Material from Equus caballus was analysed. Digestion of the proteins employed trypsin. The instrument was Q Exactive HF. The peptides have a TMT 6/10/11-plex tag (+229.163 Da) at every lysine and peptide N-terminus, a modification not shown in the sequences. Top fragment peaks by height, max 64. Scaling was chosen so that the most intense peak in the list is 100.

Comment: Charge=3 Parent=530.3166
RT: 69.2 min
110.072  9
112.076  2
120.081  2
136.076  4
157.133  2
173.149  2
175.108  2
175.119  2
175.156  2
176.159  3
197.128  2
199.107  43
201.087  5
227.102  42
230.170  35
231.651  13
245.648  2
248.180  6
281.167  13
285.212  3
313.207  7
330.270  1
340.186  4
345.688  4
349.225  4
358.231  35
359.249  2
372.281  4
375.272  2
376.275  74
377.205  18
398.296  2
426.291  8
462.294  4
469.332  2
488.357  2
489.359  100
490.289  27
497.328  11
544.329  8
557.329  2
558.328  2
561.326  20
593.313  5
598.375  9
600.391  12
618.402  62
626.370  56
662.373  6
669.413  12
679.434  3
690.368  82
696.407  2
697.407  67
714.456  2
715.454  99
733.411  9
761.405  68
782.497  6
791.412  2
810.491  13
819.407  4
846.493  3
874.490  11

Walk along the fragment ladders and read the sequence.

Since the precursor at m/z 530.3166 has charge 3+, its neutral mass is 1587.928 Da.

Take water plus a proton (19.018) as the start and read the y series from the C-terminus:
y1 376.275: +357.257 = K(+229.16)
y2 489.359: +113.084 = L/I
y3 618.402: +129.043 = E
y4 715.454: +97.052 = P
End of the y ladder to MH+: 873.48 = an unassigned stretch

b series from the N-terminal end, starting value H+ (1.007):
b1 377.205: +376.198 = M(+15.99) with the terminal +229.16
b2 490.289: +113.084 = L/I
b3 561.326: +71.037 = A
b4 690.368: +129.042 = E
b5 761.405: +71.037 = A
b6 874.490: +113.085 = L/I

Peptide matched to the spectrum: M(ox)IAEALPELK, computed mass 1587.931 Da. These steps cannot tell L from I.

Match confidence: 0.99
Fragment assignments: 376.275 -> y(1) | 489.359 -> y(2) | 618.402 -> y(3) | 715.454 -> y(4) | 358.231 -> y(4) 2+ | 377.205 -> b(1) | 490.289 -> b(2) | 561.326 -> b(3) | 690.368 -> b(4) | 761.405 -> b(5) | 874.490 -> b(6) | 359.249 -> y(1)-NH3 | 600.391 -> y(3)-H2O | 349.225 -> y(4)-H2O 2+ | 426.291 -> b(2)-CH4SO | 497.328 -> b(3)-CH4SO | 626.370 -> b(4)-CH4SO | 697.407 -> b(5)-CH4SO | 810.491 -> b(6)-CH4SO | 462.294 -> a(2) | 662.373 -> a(4) | 733.411 -> a(5) | 846.493 -> a(6) | 199.107 -> internal-PE-CO | 201.087 -> internal-AE | 227.102 -> internal-PE | 340.186 -> internal-LPE | 230.170 -> tag ion